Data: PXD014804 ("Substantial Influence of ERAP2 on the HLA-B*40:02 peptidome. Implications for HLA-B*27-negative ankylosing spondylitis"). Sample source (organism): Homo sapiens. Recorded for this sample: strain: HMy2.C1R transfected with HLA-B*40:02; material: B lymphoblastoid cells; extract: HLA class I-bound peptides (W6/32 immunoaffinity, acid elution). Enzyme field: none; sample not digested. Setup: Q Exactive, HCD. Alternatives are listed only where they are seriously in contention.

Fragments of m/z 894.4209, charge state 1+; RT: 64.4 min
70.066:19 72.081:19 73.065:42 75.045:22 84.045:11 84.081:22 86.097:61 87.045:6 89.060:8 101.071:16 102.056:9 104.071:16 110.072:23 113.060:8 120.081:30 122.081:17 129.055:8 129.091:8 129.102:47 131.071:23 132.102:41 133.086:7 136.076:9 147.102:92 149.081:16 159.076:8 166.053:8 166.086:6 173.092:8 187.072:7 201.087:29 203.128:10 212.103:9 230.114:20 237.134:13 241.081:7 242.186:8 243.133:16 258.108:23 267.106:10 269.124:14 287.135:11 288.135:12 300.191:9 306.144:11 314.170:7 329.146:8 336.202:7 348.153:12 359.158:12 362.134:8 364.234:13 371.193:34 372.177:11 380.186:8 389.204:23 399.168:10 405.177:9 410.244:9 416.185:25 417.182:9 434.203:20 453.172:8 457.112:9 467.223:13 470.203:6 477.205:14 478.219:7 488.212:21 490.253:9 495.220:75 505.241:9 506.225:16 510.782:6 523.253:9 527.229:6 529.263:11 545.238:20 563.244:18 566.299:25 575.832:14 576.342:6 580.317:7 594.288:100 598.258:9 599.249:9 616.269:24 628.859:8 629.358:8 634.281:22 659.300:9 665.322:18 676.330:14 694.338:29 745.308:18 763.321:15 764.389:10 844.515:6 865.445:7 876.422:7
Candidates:
#1 AEFGTQEL	0.99
Chemical formula: C39H59N9O15 | Error: +0.6 ppm | Bonds covered: 6 of 7 | Organism: Homo sapiens | Precursor neutral mass: 893.414 Da | Stretches of unproven order: A1-E2
Identified fragments:
86.097	imm(L/I)
132.102	y1
371.193	y3-H2O
120.081	imm(F)
694.338	y6
201.087	b2
616.269	b6-H2O
389.204	y3
634.281	b6
488.212	b5-H2O
434.203	int. FGTQ
745.308	b7-H2O
101.071	imm(Q)
243.133	y2-H2O
506.225	b5
763.321	b7
676.330	y6-H2O
269.124	int. GTQ-H2O
288.135	int. FGT-H2O
359.158	int. TQE
348.153	b3
84.045	imm(E-H2O)
287.135	int. GTQ
529.263	y5-H2O
306.144	int. FGT
405.177	b4
102.056	imm(E)
490.253	y4
173.092	a2
876.422	precursor-H2O